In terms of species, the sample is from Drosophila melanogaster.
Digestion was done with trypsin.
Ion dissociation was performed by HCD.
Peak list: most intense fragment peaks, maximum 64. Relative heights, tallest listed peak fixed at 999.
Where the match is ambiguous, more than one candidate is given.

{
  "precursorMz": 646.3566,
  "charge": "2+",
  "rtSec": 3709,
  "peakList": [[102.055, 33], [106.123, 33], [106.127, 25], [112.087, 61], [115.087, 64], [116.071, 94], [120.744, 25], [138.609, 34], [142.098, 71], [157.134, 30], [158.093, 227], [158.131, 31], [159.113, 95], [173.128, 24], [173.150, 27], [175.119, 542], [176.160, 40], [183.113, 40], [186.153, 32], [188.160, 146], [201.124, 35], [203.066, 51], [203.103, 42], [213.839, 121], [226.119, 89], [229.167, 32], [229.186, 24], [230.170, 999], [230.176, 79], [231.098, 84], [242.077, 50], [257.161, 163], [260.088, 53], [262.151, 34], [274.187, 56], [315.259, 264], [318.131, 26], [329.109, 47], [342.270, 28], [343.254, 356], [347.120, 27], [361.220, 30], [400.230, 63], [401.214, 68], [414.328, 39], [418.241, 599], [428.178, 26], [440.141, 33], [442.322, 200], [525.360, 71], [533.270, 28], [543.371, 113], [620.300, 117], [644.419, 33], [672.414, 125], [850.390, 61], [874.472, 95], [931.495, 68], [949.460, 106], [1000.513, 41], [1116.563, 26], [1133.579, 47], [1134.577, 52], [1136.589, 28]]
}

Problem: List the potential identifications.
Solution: (+229.16)-LVTESDGSVR
Estimated probability: 0.99
Runners-up: none in contention

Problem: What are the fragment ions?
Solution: 175.119: y1 +R, 274.187: y2 +V, 361.220: y3 +S, 418.241: y4 +G, 533.270: y5 +D, 620.300: y6 +S, 850.390: y8 +TE, 949.460: y9 +V, 343.254: b1 +(+229.16)-L, 442.322: b2 +V, 543.371: b3 +T, 672.414: b4 +E, 874.472: b6 +SD, 931.495: b7 +G, 158.093: y1-17, 257.161: y2-17, 400.230: y4-18, 401.214: y4-17, 525.360: b3-18, 1000.513: b8-18, 315.259: a1, 414.328: a2, 644.419: a4, 173.128: internal VT-28, 183.113: internal VT-18, 201.124: internal VT, 203.066: internal SD, 203.103: internal TE-28, 231.098: internal TE, 242.077: internal SDG-18, 260.088: internal SDG, 318.131: internal TES, 347.120: internal SDGS, 102.055: Imm-E, 112.087: Imm-R-17, 230.170: whole tag

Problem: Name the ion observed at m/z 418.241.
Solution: m/z 418.241 is identified as y4, representing the last 4 residues (GSVR), charge 1+.

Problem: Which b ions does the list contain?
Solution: b1, b2, b3, b4, b6 and b7.